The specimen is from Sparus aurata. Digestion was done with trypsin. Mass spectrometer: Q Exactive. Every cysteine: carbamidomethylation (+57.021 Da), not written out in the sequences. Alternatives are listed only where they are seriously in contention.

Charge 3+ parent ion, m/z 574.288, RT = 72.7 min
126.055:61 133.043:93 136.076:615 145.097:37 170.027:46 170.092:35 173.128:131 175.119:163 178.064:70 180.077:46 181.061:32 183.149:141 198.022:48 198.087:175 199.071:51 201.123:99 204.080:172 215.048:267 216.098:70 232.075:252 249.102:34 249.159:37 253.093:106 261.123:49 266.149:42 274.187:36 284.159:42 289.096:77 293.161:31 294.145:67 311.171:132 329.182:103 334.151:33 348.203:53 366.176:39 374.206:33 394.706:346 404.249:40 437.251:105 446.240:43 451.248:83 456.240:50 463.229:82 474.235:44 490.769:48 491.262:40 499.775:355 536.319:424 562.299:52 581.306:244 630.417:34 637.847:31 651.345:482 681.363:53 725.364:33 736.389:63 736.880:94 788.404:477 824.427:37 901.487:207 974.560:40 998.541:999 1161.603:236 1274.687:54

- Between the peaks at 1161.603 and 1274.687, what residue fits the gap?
  It works out to 113.084, which fits leucine or isoleucine (L/I) (residue mass 113.084).

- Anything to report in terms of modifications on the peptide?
  Modifications to report: none.

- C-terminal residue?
  R = arginine.

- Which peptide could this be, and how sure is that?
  {"ACQSIYPLHDVYVR": "99%"}

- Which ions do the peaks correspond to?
  175.119 -> y1 | 274.187 -> y2 | 437.251 -> y3 | 536.319 -> y4 | 651.345 -> y5 | 788.404 -> y6 | 394.706 -> y6^2+ | 901.487 -> y7 | 451.248 -> y7^2+ | 998.541 -> y8 | 499.775 -> y8^2+ | 1161.603 -> y9 | 581.306 -> y9^2+ | 1274.687 -> y10 | 637.847 -> y10^2+ | 681.363 -> y11^2+ | 232.075 -> b2 | 490.769 -> y8-H2O^2+ | 491.262 -> y8-NH3^2+ | 736.389 -> y12-H2O^2+ | 736.880 -> y12-NH3^2+ | 204.080 -> a2 | 173.128 -> internal SI-CO | 198.087 -> internal QS-H2O | 201.123 -> internal SI | 216.098 -> internal QS | 253.093 -> internal HD | 261.123 -> internal YP | 289.096 -> internal CQ | 311.171 -> internal QSI-H2O | 329.182 -> internal QSI | 348.203 -> internal PLH | 366.176 -> internal LHD | 374.206 -> internal IYP | 463.229 -> internal PLHD | 562.299 -> internal PLHDV | 725.364 -> internal PLHDVY | 133.043 -> Imm-C(cam) | 136.076 -> Imm-Y

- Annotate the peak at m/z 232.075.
  mz=232.075; ion=b2; description=the first 2 residues (AC), charge 1+

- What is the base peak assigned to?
  Ion y8 is the peak at m/z 998.541: the last 8 residues (PLHDVYVR), charge 1+.

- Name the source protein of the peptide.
  Small ribosomal subunit protein eS1 (RPS3A, A0A671TUS6), residues 200 to 213 (shared; other genes: 1).

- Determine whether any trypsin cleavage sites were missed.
  None.